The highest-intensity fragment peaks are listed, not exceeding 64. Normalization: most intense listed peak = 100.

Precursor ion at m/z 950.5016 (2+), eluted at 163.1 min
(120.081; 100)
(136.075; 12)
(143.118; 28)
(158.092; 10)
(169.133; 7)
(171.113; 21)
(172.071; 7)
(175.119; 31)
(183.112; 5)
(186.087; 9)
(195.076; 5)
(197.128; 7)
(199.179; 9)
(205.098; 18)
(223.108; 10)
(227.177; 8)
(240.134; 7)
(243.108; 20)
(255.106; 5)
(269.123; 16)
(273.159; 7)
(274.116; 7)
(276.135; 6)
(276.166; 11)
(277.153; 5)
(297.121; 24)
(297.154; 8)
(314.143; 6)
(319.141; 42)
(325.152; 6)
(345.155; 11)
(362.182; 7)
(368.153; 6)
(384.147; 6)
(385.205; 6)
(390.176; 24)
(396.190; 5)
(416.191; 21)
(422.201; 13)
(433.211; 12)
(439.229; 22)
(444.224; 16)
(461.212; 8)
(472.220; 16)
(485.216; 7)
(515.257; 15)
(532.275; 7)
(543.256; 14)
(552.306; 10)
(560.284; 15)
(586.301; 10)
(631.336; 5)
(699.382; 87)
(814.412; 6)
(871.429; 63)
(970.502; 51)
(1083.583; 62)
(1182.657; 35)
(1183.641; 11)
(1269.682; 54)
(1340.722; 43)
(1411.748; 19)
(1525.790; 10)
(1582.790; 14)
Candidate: AVFGNAASVLVGDFIYTR (0.99)
Molecular formula: C88H134N22O25
Precursor mass error: -0.2 ppm
Matched intensity: 74%
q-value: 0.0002
Species: Proteus mirabilis
Peptide ends: one end was not made by the enzyme
Order taken from the database: A1-V2, F3-G4, F14-I15
Matched peaks: F immonium 120.081 | y5 699.382 | y7 871.429 | y9 1083.583 | y11 1269.682 | y8 970.502 | y12 1340.722 | FGN internal 319.141 | y10 1182.657 | y1 175.119 | a2 143.118 | FGNA internal 390.176 | y3 439.229 | b2 171.113 | GNA internal 243.108 | y13 1411.748 | FG internal 205.098 | b5-17 472.220 | b6 560.284 | b6-17 543.256 | y3-17 422.201 | Y immonium 136.075 | GDFI internal 433.211 | y2 276.166 | y14 1525.790 | y1-17 158.092 | NA internal 186.087 | GN internal 172.071 | LVGD internal 385.205 | y6 814.412 | IY internal 277.153

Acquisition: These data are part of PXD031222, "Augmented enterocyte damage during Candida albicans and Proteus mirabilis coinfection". The study covers Candida albicans and Proteus mirabilis HI4320. Recorded for this sample: strain: HI4320; medium: KBM cell culture medium; treatment: none (unconditioned medium); time: 5 h. The sample was digested using trypsin. Spectra from Q Exactive HF.